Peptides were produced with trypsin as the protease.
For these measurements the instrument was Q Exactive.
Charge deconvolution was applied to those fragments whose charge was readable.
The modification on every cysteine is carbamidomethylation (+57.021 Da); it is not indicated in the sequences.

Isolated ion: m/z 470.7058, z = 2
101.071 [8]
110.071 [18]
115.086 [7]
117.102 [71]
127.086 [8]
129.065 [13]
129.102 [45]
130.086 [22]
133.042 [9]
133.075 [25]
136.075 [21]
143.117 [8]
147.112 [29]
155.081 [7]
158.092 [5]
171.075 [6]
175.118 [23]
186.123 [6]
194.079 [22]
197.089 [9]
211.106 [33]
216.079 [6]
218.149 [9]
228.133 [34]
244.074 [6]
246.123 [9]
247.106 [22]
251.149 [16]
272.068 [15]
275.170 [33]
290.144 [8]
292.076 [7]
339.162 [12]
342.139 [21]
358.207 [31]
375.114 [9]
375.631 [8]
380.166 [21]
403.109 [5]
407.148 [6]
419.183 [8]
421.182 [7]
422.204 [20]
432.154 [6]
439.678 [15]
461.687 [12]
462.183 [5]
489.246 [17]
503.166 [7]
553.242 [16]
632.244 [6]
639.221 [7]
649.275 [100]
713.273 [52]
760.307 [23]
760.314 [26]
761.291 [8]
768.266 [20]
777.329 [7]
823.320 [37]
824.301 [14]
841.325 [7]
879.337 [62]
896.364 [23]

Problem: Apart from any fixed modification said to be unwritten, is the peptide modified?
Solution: Yes, the peptide bears oxidation on M5.

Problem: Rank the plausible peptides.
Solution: {"VQCMM[+15.9949]GAK": "95%"}

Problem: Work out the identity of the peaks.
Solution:
ion	m/z
y1	147.112
y2	218.149
y3	275.170
y4	422.204
y5	553.242
y6	713.273
y7	841.325
b2	228.133
y1-H2O	129.102
y1-NH3	130.086
y4-CH4SO	358.207
y5-CH4SO	489.246
y6-CH4SO	649.275
y7-CH4SO	777.329
y7-NH3	824.301
b2-NH3	211.106
Imm-Q	101.071
Imm-C(cam)	133.042